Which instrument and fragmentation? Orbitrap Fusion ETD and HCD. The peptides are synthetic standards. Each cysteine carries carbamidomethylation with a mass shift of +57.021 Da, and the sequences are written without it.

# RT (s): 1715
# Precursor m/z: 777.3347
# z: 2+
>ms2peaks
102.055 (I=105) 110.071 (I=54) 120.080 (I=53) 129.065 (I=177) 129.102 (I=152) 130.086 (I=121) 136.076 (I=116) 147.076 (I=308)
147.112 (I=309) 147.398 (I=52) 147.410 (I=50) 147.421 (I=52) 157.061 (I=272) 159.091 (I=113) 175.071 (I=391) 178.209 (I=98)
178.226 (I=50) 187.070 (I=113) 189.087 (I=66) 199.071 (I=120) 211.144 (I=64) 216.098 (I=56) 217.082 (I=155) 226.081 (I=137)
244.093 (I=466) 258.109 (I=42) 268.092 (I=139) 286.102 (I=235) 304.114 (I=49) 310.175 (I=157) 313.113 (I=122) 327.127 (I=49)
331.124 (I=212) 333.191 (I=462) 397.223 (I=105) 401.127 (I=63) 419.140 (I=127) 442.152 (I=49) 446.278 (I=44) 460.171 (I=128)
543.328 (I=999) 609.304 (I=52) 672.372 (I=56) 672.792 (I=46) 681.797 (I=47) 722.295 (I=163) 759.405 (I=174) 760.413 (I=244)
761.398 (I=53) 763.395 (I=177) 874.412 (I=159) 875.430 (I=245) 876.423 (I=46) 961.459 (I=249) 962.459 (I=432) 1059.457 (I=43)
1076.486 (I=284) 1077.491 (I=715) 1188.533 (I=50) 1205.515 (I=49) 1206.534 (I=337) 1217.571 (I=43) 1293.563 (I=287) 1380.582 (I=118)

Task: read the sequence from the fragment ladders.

A neutral mass of 1552.655 Da follows from the precursor at m/z 777.3347 with charge 2+.

Stepping through the y ions from the C-terminus, beginning from water plus a proton (19.018):
y1 147.112: +128.094 = K
y2 333.191: +186.079 = W
y3 446.278: +113.087 = L/I
y4 543.328: +97.050 = P
y5 672.372: +129.044 = E
y6 759.405: +87.033 = S
y8 961.459: +202.054 = possibly D + S (order not shown)
y9 1076.486: +115.027 = D
y10 1205.515: +129.029 = E
Final y -> MH+: 348.15 = a gap (residues unknown)

The steps fix <gap 348.15>ED<gap 202.054>SEPLWK, where a mass stands for residues that they leave open. L stands for leucine or isoleucine, which have the same mass.

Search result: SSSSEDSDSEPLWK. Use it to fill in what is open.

348.15: SSSS, 348.128 by calculation
202.054: SD, 202.059 by calculation
Peptide mass: 1552.653 Da (calculated).

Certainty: very high
Annotation: {"imm. E": 102.055, "y(1)-H2O": 129.102, "y(1)-NH3": 130.086, "a(2)": 147.076, "y(1)": 147.112, "b(2)-H2O": 157.061, "imm. W": 159.091, "b(2)": 175.071, "int(SE-CO)": 189.087, "int(SE-H2O)": 199.071, "int(PL)": 211.144, "int(SE)": 217.082, "b(3)-H2O": 244.093, "int(SSE-H2O)": 286.102, "int(SSE)": 304.114, "b(4)-H2O": 331.124, "y(2)": 333.191, "int(PLW)": 397.223, "int(SSED)": 419.140, "y(3)": 446.278, "b(5)-H2O": 460.171, "y(4)": 543.328, "y(5)": 672.372, "y(12)-NH3++": 681.797, "y(6)": 759.405, "y(8)": 961.459, "y(9)-NH3": 1059.457, "y(9)": 1076.486, "y(10)": 1205.515}